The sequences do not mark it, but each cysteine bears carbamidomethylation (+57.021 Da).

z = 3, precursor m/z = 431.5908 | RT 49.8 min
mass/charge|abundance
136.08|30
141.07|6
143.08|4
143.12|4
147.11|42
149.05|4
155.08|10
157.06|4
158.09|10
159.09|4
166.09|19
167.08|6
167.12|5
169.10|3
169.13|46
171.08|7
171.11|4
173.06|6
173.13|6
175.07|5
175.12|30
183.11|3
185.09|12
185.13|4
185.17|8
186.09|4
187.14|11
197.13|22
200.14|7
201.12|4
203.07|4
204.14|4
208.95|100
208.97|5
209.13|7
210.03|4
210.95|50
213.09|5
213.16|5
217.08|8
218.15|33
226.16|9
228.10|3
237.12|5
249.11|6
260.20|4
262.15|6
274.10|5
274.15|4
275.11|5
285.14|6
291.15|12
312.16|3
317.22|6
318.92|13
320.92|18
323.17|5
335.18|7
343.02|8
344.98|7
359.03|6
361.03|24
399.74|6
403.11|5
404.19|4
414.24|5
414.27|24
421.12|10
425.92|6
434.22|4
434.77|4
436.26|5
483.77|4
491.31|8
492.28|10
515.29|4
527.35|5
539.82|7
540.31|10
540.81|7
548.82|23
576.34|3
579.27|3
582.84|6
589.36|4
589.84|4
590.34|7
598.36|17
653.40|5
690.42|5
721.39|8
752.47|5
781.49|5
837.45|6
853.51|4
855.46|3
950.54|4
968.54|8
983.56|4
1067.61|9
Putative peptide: KPD[-18.0106]LSDPVLKAK
Probability: 20%
Other contenders: KPDLSD[-18.0106]PVLKAK (prob. 15%); anything else (prob. 65%)
Same sequence; the site is what is uncertain.
Observed mass: 1291.751 Da
Marked peaks (best match):
m/z 147.11: y1
m/z 218.15: y2
m/z 1067.61: y10
m/z 226.16: b2
m/z 200.14: y2-H2O
m/z 209.13: b2-NH3
m/z 262.15: b5++
m/z 582.84: y11++
m/z 425.92: p-NH3+++
m/z 323.17: b3
m/z 436.26: b4
m/z 752.47: y7-H2O
m/z 201.12: y2-NH3

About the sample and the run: The sample was taken from Chlamydomonas reinhardtii. Protease: trypsin. The measurements were made on Orbitrap Exploris 480.